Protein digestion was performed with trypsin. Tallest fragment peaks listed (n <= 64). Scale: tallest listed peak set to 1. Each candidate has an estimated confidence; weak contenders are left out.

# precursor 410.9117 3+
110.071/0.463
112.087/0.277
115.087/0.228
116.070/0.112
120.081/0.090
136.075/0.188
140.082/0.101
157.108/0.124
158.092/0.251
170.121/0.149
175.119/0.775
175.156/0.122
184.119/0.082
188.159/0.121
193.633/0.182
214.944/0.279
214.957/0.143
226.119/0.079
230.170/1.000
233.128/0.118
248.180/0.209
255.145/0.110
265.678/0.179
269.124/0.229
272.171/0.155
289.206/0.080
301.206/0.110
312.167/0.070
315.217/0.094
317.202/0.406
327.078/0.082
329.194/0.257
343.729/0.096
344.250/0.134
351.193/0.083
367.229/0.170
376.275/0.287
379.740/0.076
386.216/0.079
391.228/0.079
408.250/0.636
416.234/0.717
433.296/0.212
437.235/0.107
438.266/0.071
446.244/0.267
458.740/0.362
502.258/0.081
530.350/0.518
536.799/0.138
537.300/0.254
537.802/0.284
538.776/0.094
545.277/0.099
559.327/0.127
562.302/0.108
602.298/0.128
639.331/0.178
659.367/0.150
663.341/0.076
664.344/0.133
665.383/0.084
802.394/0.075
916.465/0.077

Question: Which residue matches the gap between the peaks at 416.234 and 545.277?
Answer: Here the gap is 129.043, a match for glutamate (E) with its residue mass of 129.043.

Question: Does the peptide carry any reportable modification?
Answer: Yes. The peptide carries the following: a TMT 6/10/11-plex tag on the N-terminus and a TMT 6/10/11-plex tag on K7.

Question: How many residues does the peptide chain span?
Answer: Peptide length = 7 residues.

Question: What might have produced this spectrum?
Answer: [TMT6plex]-ADERPGK[TMT6plex]
Confidence: 99%

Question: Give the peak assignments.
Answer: {"y1": 376.275, "y2": 433.296, "y3": 530.350, "y3²⁺": 265.678, "y4²⁺": 343.729, "y5²⁺": 408.250, "b1": 301.206, "b2": 416.234, "b3": 545.277, "b4²⁺": 351.193, "Imm-R-NH3": 112.087, "whole tag": 230.170}

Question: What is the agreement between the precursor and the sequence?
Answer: We calculate m/z 410.9117, so the error is -0.1 ppm.

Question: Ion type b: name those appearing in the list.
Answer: b1, b2, b3 and b4.

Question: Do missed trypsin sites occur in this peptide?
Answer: The peptide contains none.

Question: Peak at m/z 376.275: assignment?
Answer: m/z 376.275 is assigned as y1, that is, the last residue (K), charge 1+.